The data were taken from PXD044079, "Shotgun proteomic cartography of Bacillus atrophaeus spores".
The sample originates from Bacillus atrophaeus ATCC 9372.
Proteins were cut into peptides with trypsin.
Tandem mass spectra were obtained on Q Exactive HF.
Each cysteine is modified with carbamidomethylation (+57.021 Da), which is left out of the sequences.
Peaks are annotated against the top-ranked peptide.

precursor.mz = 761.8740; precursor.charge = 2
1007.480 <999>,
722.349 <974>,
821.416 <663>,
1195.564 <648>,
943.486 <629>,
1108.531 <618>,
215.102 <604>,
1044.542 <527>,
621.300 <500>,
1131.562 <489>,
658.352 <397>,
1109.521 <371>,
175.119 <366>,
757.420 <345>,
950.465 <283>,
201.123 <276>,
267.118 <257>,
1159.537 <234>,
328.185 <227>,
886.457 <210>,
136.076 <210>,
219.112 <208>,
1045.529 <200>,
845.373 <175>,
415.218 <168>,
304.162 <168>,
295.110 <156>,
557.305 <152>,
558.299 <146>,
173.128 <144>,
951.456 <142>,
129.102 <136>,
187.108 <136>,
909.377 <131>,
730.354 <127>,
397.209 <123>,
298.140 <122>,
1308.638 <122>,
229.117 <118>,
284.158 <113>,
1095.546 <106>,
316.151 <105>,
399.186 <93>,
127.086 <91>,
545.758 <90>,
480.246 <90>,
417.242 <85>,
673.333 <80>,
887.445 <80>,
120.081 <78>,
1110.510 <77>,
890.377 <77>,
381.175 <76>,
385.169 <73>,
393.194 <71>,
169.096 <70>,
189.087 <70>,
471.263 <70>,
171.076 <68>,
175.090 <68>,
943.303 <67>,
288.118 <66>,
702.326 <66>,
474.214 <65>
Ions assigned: y1+ 175.12 | y2+ 304.16 | y3+ 417.24 | y5+ 621.30 | y6+ 722.35 | y7+ 821.42 | y8+ 950.47 | y9+ 1007.48 | y10+ 1108.53 | y11+ 1195.56 | y12+ 1308.64 | b2+ 215.10 | b3+ 328.19 | b4+ 415.22 | b7+ 702.33 | y5-CH4SO+ 557.31 | y6-CH4SO+ 658.35 | y7-CH4SO+ 757.42 | y8-CH4SO+ 886.46 | y9-CH4SO+ 943.49 | y10-H2O++ 545.76 | y11-CH4SO+ 1131.56 | b4-H2O+ 397.21 | a2+ 187.11 | internal ST-H2O 171.08 | internal LS-CO 173.13 | internal ST 189.09 | internal LS 201.12 | internal DL 229.12 | internal TGE 288.12 | internal DLS-H2O 298.14 | internal DLS 316.15
Possible sequences:
1. VDLSTGEVTGM[Oxidation]IER (very strong)
Formula: C62H107N17O25S
Calculated monoisotopic mass: 1521.7345 Da
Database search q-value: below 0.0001
Protein: Factor interacting with DNA helicase PcrA (BATR1942_16680, A0ABN3ZF98)
Organism: Bacillus atrophaeus
Observed mass: 1521.733 Da
Stretches of unproven order: V1-D2, G10-M11